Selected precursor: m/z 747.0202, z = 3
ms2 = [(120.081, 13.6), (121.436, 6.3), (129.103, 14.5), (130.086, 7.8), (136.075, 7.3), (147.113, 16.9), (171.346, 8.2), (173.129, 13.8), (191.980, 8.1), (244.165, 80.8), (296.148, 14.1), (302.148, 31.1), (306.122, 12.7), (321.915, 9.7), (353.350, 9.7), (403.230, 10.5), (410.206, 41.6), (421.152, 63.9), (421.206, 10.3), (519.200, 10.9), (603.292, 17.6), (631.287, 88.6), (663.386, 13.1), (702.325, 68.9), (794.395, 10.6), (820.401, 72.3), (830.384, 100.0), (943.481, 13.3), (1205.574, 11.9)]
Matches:
* (pyro)-QGHDPIAQLQNNFSDM(ox)SIPK (0.90)
Mods: cyclisation to pyroglutamate on the N-terminus and oxidation on M16
Matched intensity: 63%
Bond coverage: 8 of 19
Protein: Protein Gawky isoform X1 (LOC113492080, A0A7E5VA61)
Location: 944-963
Organism: Trichoplusia ni
Observed mass: 2238.039 Da
Labelled peaks:
- 120.081: imm(F)
- 129.103: y1-H2O
- 130.086: y1-NH3
- 147.113: y1
- 244.165: y2
- 306.122: b3
- 421.152: b4
- 603.292: a6
- 631.287: b6
- 702.325: b7
- 830.384: b8
- 943.481: b9

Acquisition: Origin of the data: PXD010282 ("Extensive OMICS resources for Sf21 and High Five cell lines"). Species in the dataset: Spodoptera frugiperda and Trichoplusia ni. The sample: strain: High Five; material: cells; extract: tryptic peptides, high pH reversed-phase prefractionated; method: MaxQuant Andromeda peak list, HCD FTMS. Digest: trypsin. Note that fragments of known charge are reported as if singly charged.